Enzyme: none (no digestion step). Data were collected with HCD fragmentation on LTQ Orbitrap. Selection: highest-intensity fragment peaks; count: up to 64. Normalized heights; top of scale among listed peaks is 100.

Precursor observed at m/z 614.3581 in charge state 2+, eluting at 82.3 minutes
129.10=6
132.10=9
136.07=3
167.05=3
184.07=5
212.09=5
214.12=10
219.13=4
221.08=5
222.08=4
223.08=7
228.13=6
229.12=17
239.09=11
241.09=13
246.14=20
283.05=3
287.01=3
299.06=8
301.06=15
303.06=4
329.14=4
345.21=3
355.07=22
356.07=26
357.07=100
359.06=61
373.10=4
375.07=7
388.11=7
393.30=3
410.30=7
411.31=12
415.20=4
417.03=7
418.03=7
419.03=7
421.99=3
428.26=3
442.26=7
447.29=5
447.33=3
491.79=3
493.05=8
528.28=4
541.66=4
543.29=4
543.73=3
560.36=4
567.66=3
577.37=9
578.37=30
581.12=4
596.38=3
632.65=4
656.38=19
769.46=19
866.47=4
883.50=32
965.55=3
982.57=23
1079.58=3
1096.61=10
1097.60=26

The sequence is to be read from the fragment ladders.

The precursor is at m/z 614.3581, its charge is 2+, and its neutral mass is 1226.702 Da.

y ions, from the C-terminus, starting at water plus a proton (19.018):
y1 132.10: +113.08 = L/I
y2 246.14: +114.04 = N
y3 345.21: +99.07 = V
From the final y ion to the full peptide (MH+): 882.50 = an unresolved gap

From the N-terminus, the b series, with one proton (1.007) as its origin:
b? 428.26: +427.25 = an unresolved gap
b? 543.29: +115.03 = D
b? 656.38: +113.09 = L/I
b? 769.46: +113.08 = L/I
b? 883.50: +114.04 = N
b? 982.57: +99.07 = V
b? 1096.61: +114.04 = N
Gap between the last b ion and the whole peptide (MH+, less water): 113.09 = L/I

Reading, N- to C-terminus: <427.25>DLLNVNL (unresolved stretches are given as masses). Read L as L or I.

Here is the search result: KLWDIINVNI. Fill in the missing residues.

Gap 427.25 -> KLW (427.258)
Calculated mass 1226.702 Da; observed 1226.702 Da.

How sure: 99%
Interpreted peaks: 132.10 (y1) | 246.14 (y2) | 345.21 (y3) | 428.26 (b3) | 543.29 (b4) | 656.38 (b5) | 769.46 (b6) | 883.50 (b7) | 442.26 (b7 2+) | 982.57 (b8) | 491.79 (b8 2+) | 1096.61 (b9) | 228.13 (y2-H2O) | 229.12 (y2-NH3) | 866.47 (b7-NH3) | 965.55 (b8-NH3) | 1079.58 (b9-NH3) | 415.20 (int(LWD)) | 528.28 (int(LWDI))